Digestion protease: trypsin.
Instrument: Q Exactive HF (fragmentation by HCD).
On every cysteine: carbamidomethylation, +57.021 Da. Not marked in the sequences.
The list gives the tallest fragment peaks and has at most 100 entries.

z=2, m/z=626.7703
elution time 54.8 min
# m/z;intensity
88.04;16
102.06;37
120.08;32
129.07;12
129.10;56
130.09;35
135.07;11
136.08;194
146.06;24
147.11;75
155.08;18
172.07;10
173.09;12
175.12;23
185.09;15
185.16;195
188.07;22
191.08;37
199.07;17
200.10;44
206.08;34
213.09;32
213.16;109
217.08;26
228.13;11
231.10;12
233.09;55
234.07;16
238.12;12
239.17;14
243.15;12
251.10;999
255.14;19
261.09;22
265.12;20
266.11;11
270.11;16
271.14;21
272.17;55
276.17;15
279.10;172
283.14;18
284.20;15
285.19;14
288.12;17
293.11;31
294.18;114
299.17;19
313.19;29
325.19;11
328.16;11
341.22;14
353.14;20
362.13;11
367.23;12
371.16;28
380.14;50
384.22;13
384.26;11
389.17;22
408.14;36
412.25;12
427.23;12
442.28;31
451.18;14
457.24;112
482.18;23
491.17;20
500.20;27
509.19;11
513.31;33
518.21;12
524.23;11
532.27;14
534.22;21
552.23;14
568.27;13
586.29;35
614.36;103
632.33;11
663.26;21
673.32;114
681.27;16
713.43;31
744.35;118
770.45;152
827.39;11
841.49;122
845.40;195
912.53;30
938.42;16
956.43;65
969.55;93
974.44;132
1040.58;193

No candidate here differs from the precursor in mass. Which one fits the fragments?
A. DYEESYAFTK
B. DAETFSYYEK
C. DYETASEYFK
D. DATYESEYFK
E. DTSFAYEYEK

C (DYETASEYFK). Matches (b and y ions) = 5 for A, 1 for B, 11 for C, 7 for D and 4 for E.

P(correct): 99%
Identified fragments: 147.11: y1 | 294.18: y2 | 457.24: y3 | 586.29: y4 | 673.32: y5 | 744.35: y6 | 845.40: y7 | 974.44: y8 | 279.10: b2 | 408.14: b3 | 509.19: b4 | 129.10: y1-H2O | 130.09: y1-NH3 | 276.17: y2-H2O | 568.27: y4-H2O | 328.16: y5-H2O++ | 827.39: y7-H2O | 956.43: y8-H2O | 261.09: b2-H2O | 491.17: b4-H2O | 88.04: a1 | 251.10: a2 | 380.14: a3 | 155.08: int. TA-H2O | 173.09: int. TA | 199.07: int. SE-H2O | 213.09: int. ET-H2O | 217.08: int. SE | 231.10: int. ET | 265.12: int. YE-CO | 270.11: int. ASE-H2O | 288.12: int. ASE | 293.11: int. YE | 389.17: int. ETAS | 451.18: int. ASEY | 102.06: Imm-E | 120.08: Imm-F | 136.08: Imm-Y
Likely co-fragmented peptide: LVAGAAGVTAGIPR, charge 2, m/z 626.87; its peaks: 175.12: y1 | 213.16: b2 | 272.17: y2 | 284.20: b3 | 341.22: b4 | 412.25: b5 | 442.28: y4 | 513.31: y5 | 614.36: y6 | 713.43: y7 | 770.45: y8 | 841.49: y9 | 912.53: y10 | 969.55: y11 | 1040.58: y12